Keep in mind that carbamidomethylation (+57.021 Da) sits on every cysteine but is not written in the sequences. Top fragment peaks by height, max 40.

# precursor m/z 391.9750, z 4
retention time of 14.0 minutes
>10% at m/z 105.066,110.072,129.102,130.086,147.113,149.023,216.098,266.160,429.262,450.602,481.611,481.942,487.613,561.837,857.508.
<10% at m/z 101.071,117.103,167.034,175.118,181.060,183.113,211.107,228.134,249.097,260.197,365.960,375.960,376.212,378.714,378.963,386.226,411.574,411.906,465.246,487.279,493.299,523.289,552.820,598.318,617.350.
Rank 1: SQVQHKPKEDKLK
Reliability: very strong
Modifications: none
Elemental formula: C68H117N21O21
Calculated mass: 1563.8733 Da
Explained intensity: 48%
Protein: 1-phosphatidylinositol 4,5-bisphosphate phosphodiesterase delta-1 (Plcd1, Q8R3B1)
Species: Mus musculus
Residues whose order the peaks leave open: S1-Q2, V3-Q4, H5-K6, P7-K11
Annotated peaks:
101.07	imm(Q)
110.07	imm(H)
129.10	y1-H2O
130.09	y1-NH3
147.11	y1
216.10	b2
260.20	y2
429.26	y7 2+
450.60	y11 3+
561.84	y9 2+
598.32	int PKEDK
617.35	y10-NH3 2+
857.51	y7

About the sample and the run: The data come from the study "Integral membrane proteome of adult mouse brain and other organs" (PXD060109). Sample species: Mus musculus. Sample details: genotype: wild type; material: intestine; extract: integral membrane fraction (carbonate-extracted); time: adult. Proteolytic enzyme: trypsin.